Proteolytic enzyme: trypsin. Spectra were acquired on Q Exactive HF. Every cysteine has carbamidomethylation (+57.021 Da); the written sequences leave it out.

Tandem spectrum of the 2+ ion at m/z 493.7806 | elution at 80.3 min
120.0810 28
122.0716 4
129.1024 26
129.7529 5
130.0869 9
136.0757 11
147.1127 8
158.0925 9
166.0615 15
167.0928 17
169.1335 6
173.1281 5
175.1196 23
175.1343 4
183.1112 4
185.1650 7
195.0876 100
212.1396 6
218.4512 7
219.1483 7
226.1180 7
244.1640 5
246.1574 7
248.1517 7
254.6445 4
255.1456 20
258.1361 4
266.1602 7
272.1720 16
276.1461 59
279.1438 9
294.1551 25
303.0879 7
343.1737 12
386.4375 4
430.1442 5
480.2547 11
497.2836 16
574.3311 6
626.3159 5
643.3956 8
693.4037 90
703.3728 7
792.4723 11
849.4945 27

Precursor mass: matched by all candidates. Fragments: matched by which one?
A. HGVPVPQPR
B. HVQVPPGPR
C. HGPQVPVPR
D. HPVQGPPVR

HGVPVPQPR, candidate A.

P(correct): 99%
Ion assignments: y1+ (175.1196) | y2+ (272.1720) | y4+ (497.2836) | y6+ (693.4037) | y7+ (792.4723) | y8+ (849.4945) | b2+ (195.0876) | b3+ (294.1551) | y1-NH3+ (158.0925) | y2-NH3+ (255.1456) | y4-NH3+ (480.2547) | b3-H2O+ (276.1461) | a2+ (167.0928) | a3+ (266.1602) | PQ internal (226.1180)